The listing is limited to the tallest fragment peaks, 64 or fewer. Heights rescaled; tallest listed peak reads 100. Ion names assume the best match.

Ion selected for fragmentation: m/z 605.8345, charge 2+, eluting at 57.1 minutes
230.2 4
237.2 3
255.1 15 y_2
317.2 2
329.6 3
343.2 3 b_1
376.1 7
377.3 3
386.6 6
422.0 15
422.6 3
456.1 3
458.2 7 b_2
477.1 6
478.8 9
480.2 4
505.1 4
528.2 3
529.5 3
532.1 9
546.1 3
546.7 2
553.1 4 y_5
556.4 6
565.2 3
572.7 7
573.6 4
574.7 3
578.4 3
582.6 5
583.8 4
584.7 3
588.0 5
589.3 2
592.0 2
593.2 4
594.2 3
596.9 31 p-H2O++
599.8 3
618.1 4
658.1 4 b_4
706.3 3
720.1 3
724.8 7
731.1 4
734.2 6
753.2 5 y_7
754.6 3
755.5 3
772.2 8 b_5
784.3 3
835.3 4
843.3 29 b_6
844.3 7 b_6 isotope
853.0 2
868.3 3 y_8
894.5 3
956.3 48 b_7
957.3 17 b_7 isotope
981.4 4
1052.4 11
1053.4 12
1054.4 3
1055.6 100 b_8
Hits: {"[TMT6plex]-LDAENAIVH": "near certain, 99%"}
Modified residues: a TMT 6/10/11-plex tag on the N-terminus
Monoisotopic mass: 1209.6556 Da
Bond coverage: 7 of 8
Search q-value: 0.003
Source protein: Nucleolysin TIAR (TIAL1, Q01085)
Peptide ends: one end was not made by the enzyme
Residues the ladder does not order: A3-E4

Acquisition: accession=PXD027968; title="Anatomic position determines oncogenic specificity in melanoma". Origin (species): Homo sapiens. Conditions of this sample: strain: WM3918; material: melanoma cells; genotype: CRKL overexpression; extract: anti-V5 immunoprecipitation; multiplexed groups: V5-tagged CRKL bait (6 replicates) and untagged CRKL control (5 replicates). The peptides come from proteins digested with trypsin. Recorded with CID fragmentation (instrument: Orbitrap Fusion Lumos). Fragment tolerance: 0.5 m/z.